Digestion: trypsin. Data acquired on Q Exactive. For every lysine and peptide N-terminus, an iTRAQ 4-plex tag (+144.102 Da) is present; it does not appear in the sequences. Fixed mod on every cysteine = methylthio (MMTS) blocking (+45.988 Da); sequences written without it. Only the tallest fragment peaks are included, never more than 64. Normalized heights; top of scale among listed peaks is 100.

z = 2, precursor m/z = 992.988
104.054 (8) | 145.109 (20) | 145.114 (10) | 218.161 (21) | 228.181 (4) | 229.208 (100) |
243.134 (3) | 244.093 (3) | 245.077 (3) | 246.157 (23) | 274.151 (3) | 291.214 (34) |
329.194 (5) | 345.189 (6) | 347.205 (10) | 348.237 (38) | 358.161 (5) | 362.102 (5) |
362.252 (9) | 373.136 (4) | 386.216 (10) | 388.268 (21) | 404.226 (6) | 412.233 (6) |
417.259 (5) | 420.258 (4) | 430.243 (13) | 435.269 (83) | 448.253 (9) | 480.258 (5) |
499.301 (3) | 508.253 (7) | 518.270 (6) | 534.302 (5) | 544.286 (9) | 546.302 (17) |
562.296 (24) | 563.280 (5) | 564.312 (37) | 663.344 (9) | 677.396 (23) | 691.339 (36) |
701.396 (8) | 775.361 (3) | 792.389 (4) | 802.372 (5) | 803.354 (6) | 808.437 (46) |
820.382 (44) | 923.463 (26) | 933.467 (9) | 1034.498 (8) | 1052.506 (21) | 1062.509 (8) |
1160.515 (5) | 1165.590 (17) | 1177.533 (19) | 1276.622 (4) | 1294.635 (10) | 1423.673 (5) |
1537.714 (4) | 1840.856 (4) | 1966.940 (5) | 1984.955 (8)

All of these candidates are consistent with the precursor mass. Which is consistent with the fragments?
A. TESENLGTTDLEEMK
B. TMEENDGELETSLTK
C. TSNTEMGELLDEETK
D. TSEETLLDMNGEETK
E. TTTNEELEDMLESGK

TTTNEELEDMLESGK, labeled E. b and y ion matches: 2 for A, 2 for B, 2 for C, 2 for D and 21 for E.

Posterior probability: 0.99
Ions assigned:
291.21  y1
348.24  y2
435.27  y3
564.31  y4
677.40  y5
808.44  y6
923.46  y7
1052.51  y8
1165.59  y9
1294.64  y10
1423.67  y11
1537.71  y12
246.16  b1
347.21  b2
448.25  b3
562.30  b4
691.34  b5
820.38  b6
933.47  b7
1062.51  b8
1177.53  b9
417.26  y3-H2O
546.30  y4-H2O
1034.50  y8-H2O
1276.62  y10-H2O
329.19  b2-H2O
430.24  b3-H2O
544.29  b4-H2O
802.37  b6-H2O
803.35  b6-NH3
1160.52  b9-NH3
218.16  a1
420.26  a3
534.30  a4
663.34  a5
792.39  a6
1984.96  precursor
243.13  EL internal
244.09  NE internal
245.08  ED internal
358.16  LED internal
373.14  NEE internal
104.05  imm M
145.11  tag ion